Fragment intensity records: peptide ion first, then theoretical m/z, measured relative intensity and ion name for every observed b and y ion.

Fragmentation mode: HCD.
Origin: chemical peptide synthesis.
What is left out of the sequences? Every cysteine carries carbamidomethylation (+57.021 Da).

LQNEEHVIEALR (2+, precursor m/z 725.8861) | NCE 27
175.12	28 = y1,
242.15	59 = b2,
288.20	18 = y2,
356.19	11 = b3,
359.24	31 = y3,
419.25	7 = y7^2,
483.77	4 = y8^2,
485.24	14 = b4,
488.28	30 = y4,
548.29	5 = y9^2,
601.37	51 = y5,
605.31	100 = y10^2,
614.28	10 = b5,
669.34	45 = y11^2,
700.44	44 = y6,
751.34	19 = b6,
837.49	66 = y7,
850.41	35 = b7,
963.49	12 = b8,
966.54	46 = y8,
1092.53	16 = b9,
1095.58	26 = y9,
1163.57	9 = b10,
1209.62	90 = y10

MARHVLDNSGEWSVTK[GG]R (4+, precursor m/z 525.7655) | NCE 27
175.12	5 = y1,
248.63	1 = b4^2,
259.66	6 = y3^2,
298.16	4 = b5^2,
309.19	7 = y4^2,
352.71	5 = y5^2,
354.70	3 = b6^2,
359.19	2 = b3,
412.22	6 = b7^2,
417.26	14 = y2,
445.75	8 = y6^2,
466.22	3 = b12^3,
469.24	9 = b8^2,
495.23	3 = b13^3,
496.24	9 = b4,
512.75	11 = b9^2,
518.30	91 = y3,
541.26	20 = b10^2,
595.31	11 = b5,
605.79	100 = b11^2,
617.37	48 = y4,
657.00	2 = y16^3,
696.83	3 = y11^2,
698.82	17 = b12^2,
704.40	55 = y5,
708.40	9 = b6,
742.34	23 = b13^2,
753.37	2 = y12^2,
791.88	1 = b14^2,
823.42	6 = b7,
890.48	9 = y6,
937.47	4 = b8,
1081.52	3 = b10,
1210.56	8 = b11

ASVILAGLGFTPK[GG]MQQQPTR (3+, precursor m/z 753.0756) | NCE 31
159.08	5 = b2,
175.12	11 = y1,
258.14	19 = b3,
371.23	17 = b4,
373.22	32 = y3,
484.31	4 = b5,
501.28	8 = y4,
565.79	3 = y8^2,
612.37	3 = b7,
614.32	100 = y9^2,
629.34	10 = y5,
664.84	27 = y10^2,
738.37	3 = y11^2,
757.40	21 = y6,
766.89	8 = y12^2,
823.43	7 = y13^2,
851.94	11 = y14^2,
887.46	8 = y15^2,
888.44	26 = y7,
944.00	6 = y16^2,
1130.57	8 = y8,
1227.63	83 = y9,
1328.67	16 = y10,
1532.76	5 = y12

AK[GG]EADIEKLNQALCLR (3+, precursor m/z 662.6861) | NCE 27
175.12	3 = y1,
288.20	1 = y2,
314.18	15 = b2,
437.73	1 = y7^2,
443.22	10 = b3,
448.23	6 = y3,
514.26	3 = b4,
556.80	4 = b9^2,
558.32	8 = y9^2,
561.32	11 = y4,
613.82	3 = b10^2,
622.84	8 = y10^2,
629.29	5 = b5,
632.35	15 = y5,
677.85	3 = b11^2,
679.38	12 = y11^2,
713.37	2 = b12^2,
736.90	17 = y12^2,
742.37	4 = b6,
760.41	11 = y6,
772.42	39 = y13^2,
836.94	100 = y14^2,
871.42	6 = b7,
874.46	18 = y7,
987.54	11 = y8,
999.51	3 = b8,
1112.59	1 = b9,
1115.64	4 = y9,
1226.64	1 = b10,
1244.68	2 = y10

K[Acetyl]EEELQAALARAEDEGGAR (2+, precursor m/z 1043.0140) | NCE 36
175.12	34 = y1,
300.16	36 = b2,
360.20	48 = y4,
429.20	34 = b3,
489.24	100 = y5,
558.24	25 = b4,
604.27	12 = y6,
643.83	10 = y13^2,
671.32	9 = b5,
707.86	11 = y14^2,
733.31	3 = y7,
764.40	25 = y15^2,
804.35	18 = y8,
828.92	20 = y16^2,
893.44	26 = y17^2,
941.46	4 = b8,
957.96	3 = y18^2,
1481.76	4 = b13,
1596.79	45 = b14,
1725.83	8 = b15

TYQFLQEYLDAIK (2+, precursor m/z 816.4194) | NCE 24
147.11	24 = y1,
260.20	12 = y2,
265.12	46 = b2,
331.23	15 = y3,
393.18	74 = b3,
446.26	30 = y4,
490.26	6 = y8^2,
540.25	41 = b4,
546.80	5 = y9^2,
559.34	19 = y5,
620.33	2 = y10^2,
653.33	23 = b5,
684.36	59 = y11^2,
722.41	36 = y6,
765.90	7 = y12^2,
781.39	8 = b6,
851.45	53 = y7,
910.43	8 = b7,
979.51	93 = y8,
1073.49	5 = b8,
1092.59	79 = y9,
1186.58	4 = b9,
1239.66	100 = y10,
1301.60	2 = b10,
1367.72	35 = y11,
1372.64	4 = b11,
1485.73	3 = b12

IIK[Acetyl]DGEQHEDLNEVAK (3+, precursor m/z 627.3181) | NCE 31
147.11	7 = y1,
218.15	13 = y2,
227.18	10 = b2,
317.22	6 = y3,
397.28	5 = b3,
446.26	2 = y4,
527.76	5 = y9^2,
560.30	2 = y5,
604.28	1 = b10^2,
673.39	5 = y6,
684.82	24 = y12^2,
742.34	40 = y13^2,
788.41	8 = y7,
827.39	100 = y14^2,
883.93	26 = y15^2,
917.46	8 = y8,
1054.52	10 = y9,
1182.57	1 = y10,
1368.64	3 = y12

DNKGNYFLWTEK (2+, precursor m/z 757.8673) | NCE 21
147.11	6 = y1,
230.08	3 = b2,
276.16	5 = y2,
358.17	9 = b3,
377.20	16 = y3,
415.19	5 = b4,
529.24	5 = b5,
563.28	16 = y4,
643.33	35 = y10^2,
676.37	8 = y5,
692.30	7 = b6,
700.35	100 = y11^2,
823.43	13 = y6,
839.37	3 = b7,
952.45	7 = b8,
986.50	7 = y7,
1100.54	6 = y8,
1138.53	6 = b9,
1157.56	37 = y9,
1239.58	2 = b10,
1285.66	2 = y10,
1368.62	2 = b11

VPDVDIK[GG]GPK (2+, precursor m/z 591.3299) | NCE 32
147.11	1 = y1,
197.13	3 = b2,
244.17	2 = y2,
301.19	9 = y3,
312.16	9 = b3,
411.22	1 = b4,
493.27	1 = y8^2,
526.25	2 = b5,
541.80	100 = y9^2,
543.32	11 = y4,
656.41	9 = y5,
771.44	21 = y6,
870.50	20 = y7,
985.53	37 = y8,
1082.58	15 = y9

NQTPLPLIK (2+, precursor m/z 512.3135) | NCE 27
147.11	8 = y1,
243.11	63 = b2,
260.20	3 = y2,
340.74	6 = y6^2,
344.16	22 = b3,
391.26	2 = y7^2,
455.29	2 = y8^2,
470.33	21 = y4,
554.29	1 = b5,
583.42	2 = y5,
680.47	100 = y6,
781.52	70 = y7,
877.51	1 = b8

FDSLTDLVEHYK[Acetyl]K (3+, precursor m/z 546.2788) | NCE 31
147.11	17 = y1,
263.10	73 = b2,
309.17	7 = y4^2,
317.22	24 = y2,
350.13	17 = b3,
423.23	3 = y6^2,
479.77	30 = y7^2,
480.28	34 = y3,
537.28	23 = y8^2,
587.81	100 = y9^2,
617.34	37 = y4,
644.35	38 = y10^2,
687.87	90 = y11^2,
745.38	59 = y12^2,
746.38	75 = y5,
845.45	60 = y6,
958.54	29 = y7,
1073.56	45 = y8,
1174.61	59 = y9

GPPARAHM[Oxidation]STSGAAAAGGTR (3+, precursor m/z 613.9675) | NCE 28
155.08	15 = b2,
344.19	4 = b7^2,
390.21	12 = y4,
417.71	19 = b8^2,
511.75	23 = b10^2,
532.28	23 = y6,
555.26	15 = b11^2,
577.27	8 = y13^2,
583.77	12 = b12^2,
603.32	27 = y7,
619.29	27 = b13^2,
645.80	8 = y14^2,
654.81	19 = b14^2,
674.36	12 = y8,
687.37	15 = b7,
690.33	15 = b15^2,
725.85	8 = b16^2,
731.38	31 = y9,
794.88	8 = y17^2,
818.41	35 = y10,
834.40	8 = b8,
843.41	100 = y18^2,
919.46	12 = y11,
1006.49	12 = y12

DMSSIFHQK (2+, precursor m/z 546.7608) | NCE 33
147.11	35 = y1,
247.07	37 = b2,
275.17	16 = y2,
334.11	7 = b3,
380.21	5 = y6^2,
412.23	35 = y3,
423.73	12 = y7^2,
489.25	4 = y8^2,
559.30	41 = y4,
672.38	19 = y5,
759.41	40 = y6,
846.45	100 = y7

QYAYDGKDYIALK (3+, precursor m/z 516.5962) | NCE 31
147.11	70 = y1,
260.20	33 = y2,
292.13	7 = b2,
331.23	35 = y3,
363.17	3 = b3,
425.76	7 = y7^2,
444.32	15 = y4,
454.27	100 = y8^2,
511.78	78 = y9^2,
593.31	83 = y10^2,
607.38	20 = y5,
628.83	98 = y11^2,
698.28	1 = b6,
701.34	2 = b12^2,
710.36	10 = y12^2,
722.41	48 = y6,
850.50	3 = y7,
907.52	10 = y8,
1022.55	10 = y9